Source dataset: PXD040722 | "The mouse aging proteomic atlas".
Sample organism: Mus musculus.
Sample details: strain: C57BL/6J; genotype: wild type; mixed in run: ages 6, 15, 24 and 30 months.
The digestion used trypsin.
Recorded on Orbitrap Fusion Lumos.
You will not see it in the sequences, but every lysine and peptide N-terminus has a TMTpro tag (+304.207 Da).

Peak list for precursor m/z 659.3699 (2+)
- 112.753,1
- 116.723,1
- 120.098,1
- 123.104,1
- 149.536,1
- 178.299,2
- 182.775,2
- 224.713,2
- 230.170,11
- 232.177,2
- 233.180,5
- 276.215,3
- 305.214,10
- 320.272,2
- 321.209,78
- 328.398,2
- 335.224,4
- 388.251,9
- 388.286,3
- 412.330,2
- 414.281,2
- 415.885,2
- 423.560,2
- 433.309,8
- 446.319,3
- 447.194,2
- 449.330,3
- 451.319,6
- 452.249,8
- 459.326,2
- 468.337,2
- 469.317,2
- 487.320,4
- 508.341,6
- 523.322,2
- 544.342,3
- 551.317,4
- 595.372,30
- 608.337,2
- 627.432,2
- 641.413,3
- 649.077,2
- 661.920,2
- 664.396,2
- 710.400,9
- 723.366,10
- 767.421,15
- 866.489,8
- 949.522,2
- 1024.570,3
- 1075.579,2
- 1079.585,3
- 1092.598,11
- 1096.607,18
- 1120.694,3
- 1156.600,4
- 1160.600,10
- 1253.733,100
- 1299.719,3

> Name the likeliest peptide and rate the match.
M(ox)VGN(deam)SGK (confidence 99%)

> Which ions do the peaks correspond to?
451.319: y1; 508.341: y2; 595.372: y3; 710.400: y4; 767.421: y5; 866.489: y6; 452.249: b1; 551.317: b2; 608.337: b3; 723.366: b4; 433.309: y1-H2O; 487.320: b2-CH4SO; 544.342: b3-CH4SO; 523.322: a2; 305.214: whole tag

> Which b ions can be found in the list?
b1, b2, b3 and b4.

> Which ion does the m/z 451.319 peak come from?
The ion observed at m/z 451.319 is y1. It represents the last residue (K), charge 1+.

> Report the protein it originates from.
Protein-L-isoaspartate(D-aspartate) O-methyltransferase (Pcmt1, P23506), residues 99 to 105.